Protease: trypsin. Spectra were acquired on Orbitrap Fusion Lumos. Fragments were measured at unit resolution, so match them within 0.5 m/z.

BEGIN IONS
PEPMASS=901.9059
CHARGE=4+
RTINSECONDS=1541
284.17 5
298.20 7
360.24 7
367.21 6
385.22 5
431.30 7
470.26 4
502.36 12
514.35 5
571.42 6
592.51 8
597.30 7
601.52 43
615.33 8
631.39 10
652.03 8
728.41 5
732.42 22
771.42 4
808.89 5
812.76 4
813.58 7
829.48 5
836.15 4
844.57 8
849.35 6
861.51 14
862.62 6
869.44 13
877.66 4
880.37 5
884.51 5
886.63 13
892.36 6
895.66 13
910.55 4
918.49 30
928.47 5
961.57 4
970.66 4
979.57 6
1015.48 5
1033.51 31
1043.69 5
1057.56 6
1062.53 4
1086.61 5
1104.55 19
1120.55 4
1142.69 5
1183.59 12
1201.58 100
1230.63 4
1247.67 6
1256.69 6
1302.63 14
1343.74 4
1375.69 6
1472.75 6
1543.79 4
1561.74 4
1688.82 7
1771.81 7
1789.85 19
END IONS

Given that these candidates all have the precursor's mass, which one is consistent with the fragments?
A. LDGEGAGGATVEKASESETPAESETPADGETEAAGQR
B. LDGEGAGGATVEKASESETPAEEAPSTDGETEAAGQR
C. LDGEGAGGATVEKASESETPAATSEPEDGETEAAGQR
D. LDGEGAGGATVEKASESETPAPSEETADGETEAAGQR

Which one? A, LDGEGAGGATVEKASESETPAESETPADGETEAAGQR. b and y ions matched to peaks: 26 for A, 21 for B, 20 for C and 21 for D.

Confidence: high
Peak identities:
y12 1201.58
y12^2 601.52
y10 1033.51
y9 918.49
y7 732.42
b19 1789.85
y11 1104.55
y13 1302.63
y8 861.51
b19^2 895.66
b19-H2O^2 886.63
y12-H2O 1183.59
y5 502.36
y6 631.39
y13^2 652.03
y4 431.30
b19-H2O 1771.81
y3 360.24
b14 1256.69
b16 1472.75
b21^2 979.57
b12 1057.56
y8 iso1 862.62
b10 829.48
b11 928.47
b9 728.41
y11-H2O 1086.61
b11-H2O 910.55
b15 1343.74
b21-H2O^2 970.66